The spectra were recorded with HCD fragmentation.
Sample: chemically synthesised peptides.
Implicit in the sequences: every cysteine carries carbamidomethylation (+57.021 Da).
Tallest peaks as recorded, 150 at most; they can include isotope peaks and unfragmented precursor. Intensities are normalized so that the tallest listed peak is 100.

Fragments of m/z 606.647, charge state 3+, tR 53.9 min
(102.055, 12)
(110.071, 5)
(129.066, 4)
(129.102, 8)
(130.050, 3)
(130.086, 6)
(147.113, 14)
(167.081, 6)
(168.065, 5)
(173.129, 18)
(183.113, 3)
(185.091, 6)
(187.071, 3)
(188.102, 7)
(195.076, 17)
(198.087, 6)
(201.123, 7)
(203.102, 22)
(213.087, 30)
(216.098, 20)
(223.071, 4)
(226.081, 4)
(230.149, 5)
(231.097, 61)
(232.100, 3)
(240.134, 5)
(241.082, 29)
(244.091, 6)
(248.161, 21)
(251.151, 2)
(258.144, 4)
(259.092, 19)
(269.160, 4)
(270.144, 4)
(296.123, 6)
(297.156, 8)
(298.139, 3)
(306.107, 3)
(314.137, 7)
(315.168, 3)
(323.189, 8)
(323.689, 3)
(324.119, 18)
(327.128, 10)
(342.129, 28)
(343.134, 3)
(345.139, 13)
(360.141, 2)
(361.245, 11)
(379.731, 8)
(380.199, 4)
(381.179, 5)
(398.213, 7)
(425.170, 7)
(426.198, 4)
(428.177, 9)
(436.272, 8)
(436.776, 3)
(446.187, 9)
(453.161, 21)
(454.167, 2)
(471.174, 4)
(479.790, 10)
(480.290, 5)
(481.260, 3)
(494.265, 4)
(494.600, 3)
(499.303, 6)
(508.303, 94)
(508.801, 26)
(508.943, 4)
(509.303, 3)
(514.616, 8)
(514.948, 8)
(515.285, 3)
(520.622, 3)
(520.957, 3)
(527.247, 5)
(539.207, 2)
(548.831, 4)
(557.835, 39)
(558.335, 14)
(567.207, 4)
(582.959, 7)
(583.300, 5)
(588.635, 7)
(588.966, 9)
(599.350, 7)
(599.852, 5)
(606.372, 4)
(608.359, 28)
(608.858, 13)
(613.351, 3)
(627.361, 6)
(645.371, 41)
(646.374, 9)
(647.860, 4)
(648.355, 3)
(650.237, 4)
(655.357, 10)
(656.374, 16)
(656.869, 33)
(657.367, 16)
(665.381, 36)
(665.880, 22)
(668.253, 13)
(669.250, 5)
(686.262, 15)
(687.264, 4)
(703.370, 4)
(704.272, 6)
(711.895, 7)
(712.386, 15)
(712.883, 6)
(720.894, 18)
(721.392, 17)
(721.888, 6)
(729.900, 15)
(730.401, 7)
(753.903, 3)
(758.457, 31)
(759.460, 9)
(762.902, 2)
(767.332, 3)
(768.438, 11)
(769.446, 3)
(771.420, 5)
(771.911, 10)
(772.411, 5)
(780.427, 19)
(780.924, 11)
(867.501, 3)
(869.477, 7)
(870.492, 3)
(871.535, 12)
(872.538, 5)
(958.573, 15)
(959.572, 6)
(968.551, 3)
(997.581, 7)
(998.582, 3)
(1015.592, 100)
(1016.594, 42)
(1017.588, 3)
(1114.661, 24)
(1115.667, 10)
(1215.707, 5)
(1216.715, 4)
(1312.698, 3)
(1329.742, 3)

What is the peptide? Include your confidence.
{"EETENTVGSLLHFLTK": "very strong"}

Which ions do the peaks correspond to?
102.06 a1, 110.07 Imm-H, 129.10 y1-H2O, 130.09 y1-NH3, 147.11 y1, 173.13 internal TV-CO, 183.11 internal TV-H2O, 188.10 internal NT-CO, 198.09 internal NT-H2O, 201.12 internal TV, 216.10 internal NT, 226.08 internal EN-H2O, 230.15 y2-H2O, 231.10 a2, 232.10 a2 isotope, 240.13 internal TVG-H2O, 241.08 b2-H2O, 244.09 internal EN, 248.16 y2, 251.15 internal LH, 258.14 internal TVG, 259.09 b2, 297.16 internal NTV-H2O, 315.17 internal NTV, 323.19 y5^2, 323.69 y5^2 isotope, 327.13 internal TEN-H2O, 342.13 b3-H2O, 343.13 b3-H2O isotope, 345.14 internal TEN, 360.14 b3, 361.25 y3, 379.73 y6^2, 436.27 y7^2, 436.78 y7^2 isotope, 446.19 internal TENT, 471.17 b4-H2O, 479.79 y8^2, 480.29 y8^2 isotope, 508.30 y9^2, 508.80 y9^2 isotope, 509.30 y9^2 2nd isotope, 520.62 y14^3, 520.96 y14^3 isotope, 548.83 y10-H2O^2, 557.84 y10^2, 558.34 y10^2 isotope, 599.35 y11-H2O^2, 599.85 y11-H2O^2 isotope, 608.36 y11^2, 608.86 y11^2 isotope, 627.36 y5-H2O, 645.37 y5, 646.37 y5 isotope, 656.37 y12-H2O^2, 656.87 y12-NH3^2, 657.37 y12-NH3^2 isotope, 665.38 y12^2, 665.88 y12^2 isotope, 686.26 b6-H2O, 687.26 b6-H2O isotope, 704.27 b6, 720.89 y13-H2O^2, 721.39 y13-H2O^2 isotope, 721.89 y13-H2O^2 2nd isotope, 729.90 y13^2, 730.40 y13^2 isotope, 758.46 y6, 759.46 y6 isotope, 771.42 y14-H2O^2, 771.91 y14-NH3^2, 772.41 y14-NH3^2 isotope, 780.43 y14^2, 780.92 y14^2 isotope, 871.54 y7, 872.54 y7 isotope, 958.57 y8, 959.57 y8 isotope, 997.58 y9-H2O, 998.58 y9-H2O isotope, 1015.59 y9, 1016.59 y9 isotope, 1017.59 y9 2nd isotope, 1114.66 y10, 1115.67 y10 isotope, 1215.71 y11, 1216.72 y11 isotope, 1329.74 y12